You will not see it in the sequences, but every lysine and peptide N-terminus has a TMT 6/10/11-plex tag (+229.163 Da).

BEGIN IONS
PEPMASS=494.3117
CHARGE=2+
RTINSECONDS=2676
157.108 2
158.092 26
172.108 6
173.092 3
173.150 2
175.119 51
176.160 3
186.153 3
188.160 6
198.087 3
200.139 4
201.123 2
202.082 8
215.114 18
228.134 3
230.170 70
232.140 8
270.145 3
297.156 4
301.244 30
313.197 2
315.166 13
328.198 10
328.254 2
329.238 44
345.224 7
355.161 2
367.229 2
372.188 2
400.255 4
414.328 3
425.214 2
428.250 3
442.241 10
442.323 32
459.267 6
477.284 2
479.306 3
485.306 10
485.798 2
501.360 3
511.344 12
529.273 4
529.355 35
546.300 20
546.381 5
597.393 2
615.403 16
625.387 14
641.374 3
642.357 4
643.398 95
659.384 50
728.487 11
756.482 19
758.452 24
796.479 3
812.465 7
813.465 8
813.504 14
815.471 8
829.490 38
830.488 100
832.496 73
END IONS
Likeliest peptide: VLSNAVR
How sure: 95%
Runners-up: none
PTMs: only the fixed ones | Theoretical neutral mass: 986.6076 Da | Precursor mass error: +1.3 ppm | Intensity explained: 62% | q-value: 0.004 | Protein: Kinesin-like protein costa (cos, O16844) | Species: Drosophila melanogaster | Observed mass: 986.609 Da | Order not shown by the fragments: A5-V6
Ions assigned: [(157.108, "y1-H2O"), (158.092, "y1-NH3"), (175.119, "y1"), (201.123, "internal LS"), (202.082, "internal SN"), (230.170, "tag ion"), (297.156, "internal LSN-H2O"), (301.244, "a1"), (315.166, "internal LSN"), (328.198, "y3-NH3"), (329.238, "b1"), (345.224, "y3"), (372.188, "internal SNAV"), (414.328, "a2"), (442.241, "y4-NH3"), (442.323, "b2"), (459.267, "y4"), (485.306, "precursor-H2O++"), (485.798, "precursor-NH3++"), (501.360, "a3"), (511.344, "b3-H2O"), (529.273, "y5-NH3"), (529.355, "b3"), (546.300, "y5"), (615.403, "a4"), (625.387, "b4-H2O"), (641.374, "y6-H2O"), (642.357, "y6-NH3"), (643.398, "b4"), (659.384, "y6"), (796.479, "b6-NH3"), (813.504, "b6")]

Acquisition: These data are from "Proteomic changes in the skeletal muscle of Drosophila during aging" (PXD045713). Sample origin: Drosophila melanogaster. The sample: run type: fraction series; strain: w1118; material: thorax (skeletal muscle), male; mixed conditions: age 1 week and 8 weeks; fraction: 6. The protease used was trypsin. Spectra were acquired by HCD fragmentation; the instrument was Orbitrap Fusion.